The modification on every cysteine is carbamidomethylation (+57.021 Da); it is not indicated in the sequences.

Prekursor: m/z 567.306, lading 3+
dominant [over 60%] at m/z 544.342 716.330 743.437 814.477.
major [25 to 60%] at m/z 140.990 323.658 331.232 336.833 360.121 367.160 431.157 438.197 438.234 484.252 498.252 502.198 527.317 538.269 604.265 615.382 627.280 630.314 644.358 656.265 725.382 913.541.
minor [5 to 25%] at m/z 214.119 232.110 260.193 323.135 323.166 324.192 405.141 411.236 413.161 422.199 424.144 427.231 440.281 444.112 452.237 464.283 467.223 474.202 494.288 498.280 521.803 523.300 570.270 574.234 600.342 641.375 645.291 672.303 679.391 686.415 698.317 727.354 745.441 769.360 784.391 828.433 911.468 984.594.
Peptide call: ITAPDM[+15.9949]AAVAGAANVAIK
Certainty: very high, 99%
PTMs: oxidation on M6; Chemical formula: C73H126N20O24S; Calculated mass: 1698.8975 Da; Intensity explained: 39%; Bond coverage: 11 of 17; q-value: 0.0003; Measured neutral mass: 1698.896 Da; Residues whose order the peaks leave open: I1-D5, N14-V15, I17-K18
Peak identities:
260.19 y2+
331.23 y3+
360.12 internal-PDM[+15.9949]
405.14 internal-DM[+15.9949]AA
431.16 internal-APDM[+15.9949]
498.25 b5+
527.32 y5-NH3+
544.34 y5+
615.38 y6+
627.28 b6-H2O+
645.29 b6+
686.42 y7+
698.32 b7-H2O+
716.33 b7+
743.44 y8+
769.36 b8-H2O+
814.48 y9+
913.54 y10+
984.59 y11+

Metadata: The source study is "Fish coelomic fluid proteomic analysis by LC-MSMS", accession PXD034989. Proteins were digested with trypsin. The spectra were recorded on timsTOF Pro.